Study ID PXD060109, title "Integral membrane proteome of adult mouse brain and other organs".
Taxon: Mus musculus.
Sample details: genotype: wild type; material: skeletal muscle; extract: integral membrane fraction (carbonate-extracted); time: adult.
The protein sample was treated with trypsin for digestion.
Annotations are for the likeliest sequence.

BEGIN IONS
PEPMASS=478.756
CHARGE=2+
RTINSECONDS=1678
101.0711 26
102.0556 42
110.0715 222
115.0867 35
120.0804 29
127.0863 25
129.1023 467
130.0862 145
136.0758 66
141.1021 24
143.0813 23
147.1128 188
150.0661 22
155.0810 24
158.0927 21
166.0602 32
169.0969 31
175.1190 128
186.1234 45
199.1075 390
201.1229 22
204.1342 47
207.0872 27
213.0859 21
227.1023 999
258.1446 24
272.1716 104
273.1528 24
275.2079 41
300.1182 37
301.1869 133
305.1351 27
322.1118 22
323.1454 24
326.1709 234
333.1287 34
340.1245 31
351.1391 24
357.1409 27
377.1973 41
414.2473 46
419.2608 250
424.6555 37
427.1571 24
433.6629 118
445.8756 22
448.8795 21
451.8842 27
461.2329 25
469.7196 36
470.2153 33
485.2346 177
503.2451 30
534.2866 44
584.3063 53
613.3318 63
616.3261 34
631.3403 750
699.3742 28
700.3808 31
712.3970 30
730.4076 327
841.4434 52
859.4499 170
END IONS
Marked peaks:
- 147.1128: y1
- 275.2079: y2
- 419.2608: y4
- 534.2866: y5
- 631.3403: y6
- 730.4076: y7
- 859.4499: y8
- 227.1023: b2
- 326.1709: b3
- 129.1023: y1-H2O
- 130.0862: y1-NH3
- 613.3318: y6-H2O
- 712.3970: y7-H2O
- 841.4434: y8-H2O
- 199.1075: a2
- 186.1234: internal-GK
- 213.0859: internal-PD
- 273.1528: internal-SGK
- 300.1182: internal-PDS
- 357.1409: internal-PDSG
- 485.2346: internal-PDSGK
- 102.0556: E immonium
Rank 1: PEVPDSGKK
Match confidence: 99%
PTMs: none
Chemical formula: C41H69N11O15
Backbone bonds with an ion: 7 of 8
From protein: Triadin (Trdn, E9Q9K5)
Protein positions: 554-562
Species: Mus musculus
Measured neutral mass: 955.497 Da
Cleavage: one end was not made by the enzyme
Order not fixed by the main ion series: S6-G7